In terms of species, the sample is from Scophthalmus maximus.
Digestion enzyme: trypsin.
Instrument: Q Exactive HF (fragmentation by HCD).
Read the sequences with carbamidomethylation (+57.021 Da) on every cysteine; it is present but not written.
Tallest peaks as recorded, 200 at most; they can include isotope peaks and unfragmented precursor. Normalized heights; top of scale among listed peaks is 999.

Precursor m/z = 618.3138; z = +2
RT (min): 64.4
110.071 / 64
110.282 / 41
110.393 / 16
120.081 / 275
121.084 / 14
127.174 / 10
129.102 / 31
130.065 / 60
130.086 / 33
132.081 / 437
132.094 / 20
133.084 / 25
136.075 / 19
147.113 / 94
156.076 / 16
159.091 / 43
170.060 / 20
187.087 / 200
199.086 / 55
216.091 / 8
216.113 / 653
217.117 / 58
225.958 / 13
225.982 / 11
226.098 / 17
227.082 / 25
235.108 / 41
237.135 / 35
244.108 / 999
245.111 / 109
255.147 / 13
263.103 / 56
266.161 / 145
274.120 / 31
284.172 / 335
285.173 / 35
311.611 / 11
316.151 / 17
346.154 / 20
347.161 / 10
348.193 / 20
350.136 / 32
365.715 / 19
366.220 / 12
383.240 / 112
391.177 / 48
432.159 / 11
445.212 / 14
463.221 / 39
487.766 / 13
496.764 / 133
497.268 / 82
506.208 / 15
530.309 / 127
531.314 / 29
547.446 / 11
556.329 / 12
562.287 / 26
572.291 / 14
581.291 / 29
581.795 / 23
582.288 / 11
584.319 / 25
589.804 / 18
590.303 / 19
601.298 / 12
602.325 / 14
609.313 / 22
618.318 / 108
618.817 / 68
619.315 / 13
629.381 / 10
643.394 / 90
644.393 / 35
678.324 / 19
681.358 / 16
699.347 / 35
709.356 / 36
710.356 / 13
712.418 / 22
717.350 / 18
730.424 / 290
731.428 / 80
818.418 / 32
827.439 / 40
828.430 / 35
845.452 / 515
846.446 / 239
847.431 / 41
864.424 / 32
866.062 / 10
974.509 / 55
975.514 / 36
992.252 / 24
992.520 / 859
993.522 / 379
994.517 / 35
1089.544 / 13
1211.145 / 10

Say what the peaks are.
147.113 -> y1; 284.172 -> y2; 383.240 -> y3; 530.309 -> y4; 643.394 -> y5; 730.424 -> y6; 365.715 -> y6²⁺; 845.452 -> y7; 992.520 -> y8; 496.764 -> y8²⁺; 589.804 -> y9²⁺; 244.108 -> b2; 391.177 -> b3; 506.208 -> b4; 129.102 -> y1-H2O; 130.086 -> y1-NH3; 266.161 -> y2-H2O; 712.418 -> y6-H2O; 827.439 -> y7-H2O; 828.430 -> y7-NH3; 974.509 -> y8-H2O; 581.291 -> y9-NH3²⁺; 226.098 -> b2-H2O; 216.113 -> a2; 609.313 -> precursor-H2O²⁺; 618.318 -> precursor²⁺; 235.108 -> int FD-CO; 237.135 -> int VH; 263.103 -> int FD; 316.151 -> int DSL; 348.193 -> int SLF; 350.136 -> int FDS; 463.221 -> int FDSL; 110.071 -> Imm-H; 120.081 -> Imm-F; 159.091 -> Imm-W; 121.084 -> Imm-F isotope; 217.117 -> a2 isotope; 245.111 -> b2 isotope; 285.173 -> y2 isotope; 366.220 -> y6²⁺ isotope; 497.268 -> y8²⁺ isotope; 531.314 -> y4 isotope; 581.795 -> y9-NH3²⁺ isotope; 590.303 -> y9²⁺ isotope; 618.817 -> precursor²⁺ isotope; 619.315 -> precursor²⁺ 2nd isotope; 644.393 -> y5 isotope; 731.428 -> y6 isotope; 975.514 -> y8-H2O isotope; 993.522 -> y8 isotope; 994.517 -> y8 2nd isotope

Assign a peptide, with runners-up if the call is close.
GWFDSLFVHK [99%]

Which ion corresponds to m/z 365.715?
m/z 365.715 corresponds to y6²⁺, i.e. the last 6 residues (SLFVHK), charge 2+.

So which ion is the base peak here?
At m/z 244.108 the ion is b2, which denotes the first 2 residues (GW), charge 1+.

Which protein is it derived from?
NipSnap-like 1 isoform 3 (SMAX5B_010463, A0A2U9BUI9), residues 35 to 44 (shared; other genes: 1).

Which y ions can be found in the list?
y1, y2, y3, y4, y5, y6, y7, y8 and y9.